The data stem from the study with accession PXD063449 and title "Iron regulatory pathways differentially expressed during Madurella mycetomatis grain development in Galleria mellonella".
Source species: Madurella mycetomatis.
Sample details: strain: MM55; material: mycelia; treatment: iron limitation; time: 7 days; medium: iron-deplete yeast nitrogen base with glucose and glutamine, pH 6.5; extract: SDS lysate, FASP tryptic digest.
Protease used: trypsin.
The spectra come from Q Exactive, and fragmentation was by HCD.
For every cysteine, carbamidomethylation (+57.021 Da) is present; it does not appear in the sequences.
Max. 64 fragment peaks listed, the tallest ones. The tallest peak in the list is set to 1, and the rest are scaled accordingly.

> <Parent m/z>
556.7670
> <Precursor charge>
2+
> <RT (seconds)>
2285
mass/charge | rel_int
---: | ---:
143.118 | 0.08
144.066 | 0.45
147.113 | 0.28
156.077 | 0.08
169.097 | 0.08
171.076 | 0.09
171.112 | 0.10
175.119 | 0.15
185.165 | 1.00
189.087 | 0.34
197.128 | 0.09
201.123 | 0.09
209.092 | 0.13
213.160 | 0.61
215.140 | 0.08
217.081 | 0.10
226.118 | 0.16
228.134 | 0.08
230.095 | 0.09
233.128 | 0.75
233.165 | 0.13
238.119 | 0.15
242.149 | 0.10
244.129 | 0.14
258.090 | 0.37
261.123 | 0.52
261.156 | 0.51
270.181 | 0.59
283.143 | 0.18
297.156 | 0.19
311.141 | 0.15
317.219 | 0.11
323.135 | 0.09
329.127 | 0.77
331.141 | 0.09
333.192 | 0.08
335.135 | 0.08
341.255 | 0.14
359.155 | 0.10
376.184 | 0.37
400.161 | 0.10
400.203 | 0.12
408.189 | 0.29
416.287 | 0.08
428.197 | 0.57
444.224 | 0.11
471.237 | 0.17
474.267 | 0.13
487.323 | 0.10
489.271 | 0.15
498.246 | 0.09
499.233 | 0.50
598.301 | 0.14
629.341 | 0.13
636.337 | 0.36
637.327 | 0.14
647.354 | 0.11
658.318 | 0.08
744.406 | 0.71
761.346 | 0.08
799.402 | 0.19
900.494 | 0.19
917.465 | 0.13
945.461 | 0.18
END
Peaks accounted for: y2 (261.156), y3 (376.184), y5 (636.337), a2 (189.087), y1 (147.113), y6 (799.402), y4 (489.271), y2-NH3 (244.129), y6(2+) (400.203), y3-NH3 (359.155), b2 (217.081)
What it could be: {"DTPYFIDNK": "99%"}
Monoisotopic mass: 1111.5186 Da
Precursor error: +0.8 ppm
Explained intensity: 18%
Protein: methylmalonate-semialdehyde dehydrogenase (CoA acylating) (MMYC01_207644, A0A175VVB8)
Protein positions: 87-95
Neutral mass: 1111.519 Da
Probable co-eluting peptide: LVGVPCAVAVK [z=2] - b2 (213.160), b3 (270.181), y3 (317.219), y4 (416.287), y5 (487.323), y6 (647.354), y7 (744.406), y9 (900.494)